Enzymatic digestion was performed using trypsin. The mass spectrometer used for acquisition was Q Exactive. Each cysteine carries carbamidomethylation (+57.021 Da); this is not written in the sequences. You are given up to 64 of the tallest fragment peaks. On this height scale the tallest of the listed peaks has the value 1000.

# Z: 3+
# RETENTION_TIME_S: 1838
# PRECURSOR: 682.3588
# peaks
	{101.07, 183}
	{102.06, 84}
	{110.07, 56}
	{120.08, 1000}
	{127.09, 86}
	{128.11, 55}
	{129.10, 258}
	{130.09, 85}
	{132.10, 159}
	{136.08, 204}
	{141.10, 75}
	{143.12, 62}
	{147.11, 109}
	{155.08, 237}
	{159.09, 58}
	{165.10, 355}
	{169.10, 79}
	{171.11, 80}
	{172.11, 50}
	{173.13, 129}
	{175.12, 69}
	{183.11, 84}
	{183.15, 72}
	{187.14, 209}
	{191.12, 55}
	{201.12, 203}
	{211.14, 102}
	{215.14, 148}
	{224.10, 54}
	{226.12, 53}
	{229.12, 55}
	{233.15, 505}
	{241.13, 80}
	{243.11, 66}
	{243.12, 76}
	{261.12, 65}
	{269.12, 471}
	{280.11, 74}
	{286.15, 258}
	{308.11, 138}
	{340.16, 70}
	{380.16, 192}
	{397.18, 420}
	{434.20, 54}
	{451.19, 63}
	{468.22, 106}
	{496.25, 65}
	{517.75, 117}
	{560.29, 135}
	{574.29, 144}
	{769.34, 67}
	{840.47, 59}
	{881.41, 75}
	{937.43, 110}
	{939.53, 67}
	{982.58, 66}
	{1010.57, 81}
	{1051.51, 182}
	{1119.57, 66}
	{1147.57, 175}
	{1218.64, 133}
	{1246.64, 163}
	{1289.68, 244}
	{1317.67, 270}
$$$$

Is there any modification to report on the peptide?
No, there is none to report.

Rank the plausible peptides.
FCGTFRPAPLVAPGNQVTL
Confidence: very high

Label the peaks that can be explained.
immonium F = 120.08, y2 = 233.15, int PGN = 269.12, int PGNQ = 397.18, b12 = 1317.67, a12 = 1289.68, immonium Q = 101.07, b10 = 1147.57, b11 = 1246.64, y1 = 132.10, y2-H2O = 215.14, b10 2+ = 574.29, b2 = 308.11, a11 = 1218.64, b9 2+ = 517.75, b8 = 937.43, a2 = 280.11, int APGN = 340.16, b6 = 769.34, a10 = 1119.57, int PGNQV = 496.25, int APG = 226.12

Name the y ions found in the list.
y1 and y2.

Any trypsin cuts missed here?
None present.

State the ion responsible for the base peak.
The ion observed at m/z 120.08 is immonium F. It represents the immonium ion of phenylalanine.